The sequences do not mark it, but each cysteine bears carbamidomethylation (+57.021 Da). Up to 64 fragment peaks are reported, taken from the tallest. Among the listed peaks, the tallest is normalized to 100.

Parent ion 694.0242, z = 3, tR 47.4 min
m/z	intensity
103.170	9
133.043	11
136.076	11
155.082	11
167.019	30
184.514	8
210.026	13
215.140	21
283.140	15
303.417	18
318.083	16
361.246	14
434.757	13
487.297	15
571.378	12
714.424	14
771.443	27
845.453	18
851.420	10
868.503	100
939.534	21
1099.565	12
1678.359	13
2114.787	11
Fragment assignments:
868.503 → y10+
771.443 → y9+
215.140 → int. TL
939.534 → y11+
487.297 → y5+
283.140 → int. APGG
714.424 → y8+
434.757 → y10++
1099.565 → y12+
133.043 → C(cam) immonium
155.082 → b2+
Peptide: GPAADGAAGVTLCAPGGAVAAVAR, probability 0.90
Modified residues: only the fixed ones; Chemical formula: C87H146N28O29S; Mass error: -1.1 ppm; Intensity explained: 59%; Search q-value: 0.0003; Measured neutral mass: 2079.051 Da

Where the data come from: The protein sample was treated with trypsin for digestion. The spectra come from Q Exactive, and fragmentation was by HCD.